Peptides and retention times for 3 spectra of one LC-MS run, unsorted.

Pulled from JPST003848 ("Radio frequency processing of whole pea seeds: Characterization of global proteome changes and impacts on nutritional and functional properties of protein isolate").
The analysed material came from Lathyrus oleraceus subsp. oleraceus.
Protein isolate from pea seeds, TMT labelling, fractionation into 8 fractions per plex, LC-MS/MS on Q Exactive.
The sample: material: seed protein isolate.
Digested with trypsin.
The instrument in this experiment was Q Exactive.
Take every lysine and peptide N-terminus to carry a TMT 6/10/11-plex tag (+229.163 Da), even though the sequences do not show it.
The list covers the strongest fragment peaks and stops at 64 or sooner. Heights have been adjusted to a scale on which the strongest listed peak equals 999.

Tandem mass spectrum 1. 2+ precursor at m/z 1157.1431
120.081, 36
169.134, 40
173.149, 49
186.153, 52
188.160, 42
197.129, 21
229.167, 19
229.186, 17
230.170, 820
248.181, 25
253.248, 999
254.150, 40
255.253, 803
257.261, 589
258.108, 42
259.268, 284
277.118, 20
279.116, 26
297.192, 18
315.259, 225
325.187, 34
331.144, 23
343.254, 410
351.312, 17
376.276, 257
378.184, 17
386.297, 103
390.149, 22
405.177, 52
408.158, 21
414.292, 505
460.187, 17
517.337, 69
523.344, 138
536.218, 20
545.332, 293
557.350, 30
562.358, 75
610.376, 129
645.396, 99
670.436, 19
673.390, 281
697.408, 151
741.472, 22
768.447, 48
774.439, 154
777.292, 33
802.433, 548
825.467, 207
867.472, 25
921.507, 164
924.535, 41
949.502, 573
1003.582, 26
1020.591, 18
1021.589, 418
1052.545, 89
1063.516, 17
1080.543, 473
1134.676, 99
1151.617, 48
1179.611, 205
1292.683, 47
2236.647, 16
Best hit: LAMQEFMVLPVGASSFK
Probability correct: 99%
Peak annotations: whole tag (230.170), b6 (949.502), b5 (802.433), b2 (414.292), b7 (1080.543), y8 (1021.589), b1 (343.254), b3 (545.332), b4 (673.390), y1 (376.276), a1 (315.259), y6 (825.467), b8 (1179.611), a6 (921.507), a5 (774.439), y4 (697.408), y2 (523.344), y3 (610.376), a2 (386.297), a4 (645.396), y9 (1134.676), a7 (1052.545), a3 (517.337), int. QEF (405.177), y5 (768.447), a8 (1151.617), b9 (1292.683), int. QE (258.108), y7 (924.535), int. PV-CO (169.134), int. PVG (254.150), imm(F) (120.081), int. PVGA (325.187), y8-H2O (1003.582), int. FM (279.116), int. AMQ (331.144), int. EFM-H2O (390.149), int. PV (197.129), int. EFM (408.158), int. MQEF (536.218), int. EF (277.118), int. FMV (378.184), b7-NH3 (1063.516), int. AMQE (460.187)
Recorded at 88.8 min

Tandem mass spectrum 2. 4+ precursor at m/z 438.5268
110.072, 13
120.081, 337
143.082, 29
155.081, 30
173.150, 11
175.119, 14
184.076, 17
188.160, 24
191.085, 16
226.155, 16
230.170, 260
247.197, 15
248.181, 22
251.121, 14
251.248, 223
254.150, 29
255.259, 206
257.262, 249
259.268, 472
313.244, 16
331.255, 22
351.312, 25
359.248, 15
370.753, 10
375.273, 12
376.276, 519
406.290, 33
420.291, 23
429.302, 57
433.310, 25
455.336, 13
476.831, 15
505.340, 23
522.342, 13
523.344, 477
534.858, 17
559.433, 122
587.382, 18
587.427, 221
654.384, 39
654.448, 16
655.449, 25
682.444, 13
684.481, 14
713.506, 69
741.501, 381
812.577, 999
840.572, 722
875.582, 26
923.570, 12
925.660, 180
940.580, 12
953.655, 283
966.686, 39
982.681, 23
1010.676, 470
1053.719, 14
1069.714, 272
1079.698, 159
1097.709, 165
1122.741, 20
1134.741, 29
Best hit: KPGVIGSMFK
Probability correct: 99%
Peak annotations: a4 (812.577), b4 (840.572), y1 (376.276), y2 (523.344), b6 (1010.676), b3 (741.501), imm(F) (120.081), b5 (953.655), a7 (1069.714), whole tag (230.170), b1 (587.427), a5 (925.660), b7 (1097.709), b7-H2O (1079.698), a1 (559.433), a3 (713.506), y3 (654.384), int. PG (155.081), int. PGV (254.150), a6 (982.681), y1-NH3 (359.248), b2 (684.481)
Recorded at 52.6 min

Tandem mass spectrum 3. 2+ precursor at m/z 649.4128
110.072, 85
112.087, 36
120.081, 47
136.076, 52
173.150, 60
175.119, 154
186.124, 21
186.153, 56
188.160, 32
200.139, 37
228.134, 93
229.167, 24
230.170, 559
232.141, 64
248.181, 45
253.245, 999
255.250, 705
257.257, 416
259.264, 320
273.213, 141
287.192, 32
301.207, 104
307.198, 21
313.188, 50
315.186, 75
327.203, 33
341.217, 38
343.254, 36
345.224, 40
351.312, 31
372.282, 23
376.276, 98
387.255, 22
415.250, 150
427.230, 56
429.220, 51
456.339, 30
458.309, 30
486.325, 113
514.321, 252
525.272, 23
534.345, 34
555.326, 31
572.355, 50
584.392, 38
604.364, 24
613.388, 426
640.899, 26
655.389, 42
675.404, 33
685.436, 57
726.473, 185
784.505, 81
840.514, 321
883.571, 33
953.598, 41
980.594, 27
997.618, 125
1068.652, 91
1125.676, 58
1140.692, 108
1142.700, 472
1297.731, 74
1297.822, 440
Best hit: ANVVINLIGR
Probability correct: 99%
Peak annotations: whole tag (230.170), prec (1297.822), b4 (613.388), b6 (840.514), b3 (514.321), b5 (726.473), y1 (175.119), b2 (415.250), a1 (273.213), y9 (997.618), a3 (486.325), b1 (301.207), y7 (784.505), y2 (232.141), y6 (685.436), int. NVV (313.188), y5 (572.355), b7 (953.598), y3 (345.224), int. INL (341.217), imm(R-NH3) (112.087), y8 (883.571), int. VIN (327.203), y5-NH3 (555.326), y4 (458.309), y9-NH3 (980.594), prec-NH3^2+ (640.899), a2 (387.255)
Recorded at 63.0 min